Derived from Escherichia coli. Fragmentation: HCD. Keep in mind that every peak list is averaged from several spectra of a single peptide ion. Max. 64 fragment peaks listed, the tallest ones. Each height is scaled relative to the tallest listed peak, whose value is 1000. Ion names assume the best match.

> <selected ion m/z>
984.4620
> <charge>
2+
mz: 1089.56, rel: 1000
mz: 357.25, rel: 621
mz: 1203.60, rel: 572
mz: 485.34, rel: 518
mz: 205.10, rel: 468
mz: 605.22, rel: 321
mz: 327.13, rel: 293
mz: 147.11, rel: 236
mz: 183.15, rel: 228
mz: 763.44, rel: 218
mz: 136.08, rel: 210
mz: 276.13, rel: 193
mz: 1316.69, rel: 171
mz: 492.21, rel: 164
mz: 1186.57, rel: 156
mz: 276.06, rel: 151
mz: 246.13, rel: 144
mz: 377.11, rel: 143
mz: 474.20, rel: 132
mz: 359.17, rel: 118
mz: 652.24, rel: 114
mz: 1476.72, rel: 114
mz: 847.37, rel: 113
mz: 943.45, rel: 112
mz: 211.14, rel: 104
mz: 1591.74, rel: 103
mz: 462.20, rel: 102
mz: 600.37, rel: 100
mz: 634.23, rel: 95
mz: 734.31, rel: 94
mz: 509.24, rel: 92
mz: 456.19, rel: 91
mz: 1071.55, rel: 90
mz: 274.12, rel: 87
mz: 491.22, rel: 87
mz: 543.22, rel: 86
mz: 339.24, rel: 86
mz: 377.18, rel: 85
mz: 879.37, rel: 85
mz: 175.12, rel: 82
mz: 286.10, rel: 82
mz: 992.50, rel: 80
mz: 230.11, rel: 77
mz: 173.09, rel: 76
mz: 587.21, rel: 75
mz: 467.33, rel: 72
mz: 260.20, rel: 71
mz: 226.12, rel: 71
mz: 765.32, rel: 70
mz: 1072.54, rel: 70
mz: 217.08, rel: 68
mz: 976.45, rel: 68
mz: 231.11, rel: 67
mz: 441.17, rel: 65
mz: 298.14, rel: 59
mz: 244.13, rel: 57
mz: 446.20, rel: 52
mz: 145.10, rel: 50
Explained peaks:
y1 +K: 147.11
y2 +I: 260.20
y3 +P: 357.25
y4 +K: 485.34
y5 +D: 600.37
y6 +Y: 763.44
y8 +ND: 992.50
y9 +P: 1089.56
y10 +N: 1203.60
y11 +I: 1316.69
y12 +C[Carbamidomethyl]: 1476.72
y13 +D: 1591.74
b2 +FG: 205.10
b3 +A: 276.13
b4 +T: 377.18
b5 +D: 492.21
b6 +C[Carbamidomethyl]: 652.24
b7 +I: 765.32
b8 +N: 879.37
y3-H2O: 339.24
y4-H2O: 467.33
y9-H2O: 1071.55
y9-NH3: 1072.54
y10-NH3: 1186.57
b4-H2O: 359.17
b5-H2O: 474.20
b6-H2O: 634.23
internal AT-CO: 145.10
internal AT: 173.09
internal PI-CO: 183.15
internal PI: 211.14
internal TD: 217.08
internal GAT: 230.11
internal DK: 244.13
internal C[Carbamidomethyl]I-CO: 246.13
internal C[Carbamidomethyl]I: 274.12
internal DC[Carbamidomethyl]: 276.06
internal PND: 327.13
internal TDC[Carbamidomethyl]: 377.11
internal NPND: 441.17
internal PNDYD: 605.22
immonium Y: 136.08
Candidate: FGATDC[Carbamidomethyl]INPNDYDKPIK
Estimated confidence: 99%
Modified residues: carbamidomethylation on C6; Molecular formula: C86H130N22O29S; Species: Escherichia coli